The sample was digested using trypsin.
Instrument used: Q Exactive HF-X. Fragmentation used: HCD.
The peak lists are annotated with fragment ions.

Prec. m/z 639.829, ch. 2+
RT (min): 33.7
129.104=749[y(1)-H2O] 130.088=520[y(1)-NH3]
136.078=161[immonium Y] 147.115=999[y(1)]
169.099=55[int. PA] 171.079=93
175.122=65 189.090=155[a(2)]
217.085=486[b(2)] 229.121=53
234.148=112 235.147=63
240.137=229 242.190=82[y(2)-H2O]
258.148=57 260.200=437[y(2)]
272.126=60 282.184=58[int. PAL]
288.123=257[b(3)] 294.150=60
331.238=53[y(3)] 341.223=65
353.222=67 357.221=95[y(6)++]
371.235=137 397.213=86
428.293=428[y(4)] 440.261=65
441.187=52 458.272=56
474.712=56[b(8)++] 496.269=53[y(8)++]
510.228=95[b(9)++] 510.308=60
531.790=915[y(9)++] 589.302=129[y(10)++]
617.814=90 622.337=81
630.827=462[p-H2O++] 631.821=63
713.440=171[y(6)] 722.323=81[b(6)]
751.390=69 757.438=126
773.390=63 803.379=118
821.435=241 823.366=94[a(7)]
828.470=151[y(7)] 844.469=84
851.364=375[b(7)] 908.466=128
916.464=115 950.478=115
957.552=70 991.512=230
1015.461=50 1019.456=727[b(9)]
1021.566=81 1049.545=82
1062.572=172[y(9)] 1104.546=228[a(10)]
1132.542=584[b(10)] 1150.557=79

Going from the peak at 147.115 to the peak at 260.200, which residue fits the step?
Observed difference: 113.085. Matching residue: leucine or isoleucine (L/I). Residue mass: 113.084.

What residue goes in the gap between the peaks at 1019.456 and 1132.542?
Gap: 113.086 | Match: leucine or isoleucine (L/I) | Residue mass: 113.084

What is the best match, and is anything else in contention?
TDAYDREPALK [confident, 99%]

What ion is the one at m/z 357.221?
m/z 357.221, ion y(6)++, the last 6 residues (REPALK), charge 2+.